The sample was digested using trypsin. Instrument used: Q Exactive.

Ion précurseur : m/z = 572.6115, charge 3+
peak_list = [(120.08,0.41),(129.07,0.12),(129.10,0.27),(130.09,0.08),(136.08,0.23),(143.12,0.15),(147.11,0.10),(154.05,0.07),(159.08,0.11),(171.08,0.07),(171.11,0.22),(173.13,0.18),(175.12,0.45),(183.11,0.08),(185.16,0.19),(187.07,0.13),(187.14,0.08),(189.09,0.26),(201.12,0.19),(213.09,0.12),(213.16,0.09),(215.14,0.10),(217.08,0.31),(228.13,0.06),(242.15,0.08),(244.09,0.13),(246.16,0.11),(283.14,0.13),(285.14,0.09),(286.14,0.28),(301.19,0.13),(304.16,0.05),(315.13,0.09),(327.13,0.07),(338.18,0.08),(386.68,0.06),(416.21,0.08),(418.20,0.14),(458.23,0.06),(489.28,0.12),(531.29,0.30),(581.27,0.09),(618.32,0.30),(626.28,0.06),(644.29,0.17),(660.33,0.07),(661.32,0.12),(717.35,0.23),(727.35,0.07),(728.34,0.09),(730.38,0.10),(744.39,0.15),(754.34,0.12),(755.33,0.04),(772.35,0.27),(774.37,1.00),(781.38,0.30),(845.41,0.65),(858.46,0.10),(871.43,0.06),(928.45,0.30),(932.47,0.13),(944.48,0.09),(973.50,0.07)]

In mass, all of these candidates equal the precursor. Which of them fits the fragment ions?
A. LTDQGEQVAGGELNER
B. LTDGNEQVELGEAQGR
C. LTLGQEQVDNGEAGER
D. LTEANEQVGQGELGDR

A, that is, LTDQGEQVAGGELNER.

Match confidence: 0.99
Matched peaks:
175.12 → y1 +R
304.16 → y2 +E
418.20 → y3 +N
531.29 → y4 +L
660.33 → y5 +E
717.35 → y6 +G
774.37 → y7 +G
845.41 → y8 +A
944.48 → y9 +V
215.14 → b2 +LT
458.23 → b4 +DQ
644.29 → b6 +GE
772.35 → b7 +Q
871.43 → b8 +V
626.28 → b6-H2O
754.34 → b7-H2O
755.33 → b7-NH3
187.14 → a2
228.13 → internal VAG
244.09 → internal GGE
315.13 → internal QGE
Probable second peptide in the scan: VADLGAVTDGPK, 2+, precursor 571.81. Ions: y1 147.11, b2 171.11, b3 286.14, y3 301.19, y4 416.21, y8 744.39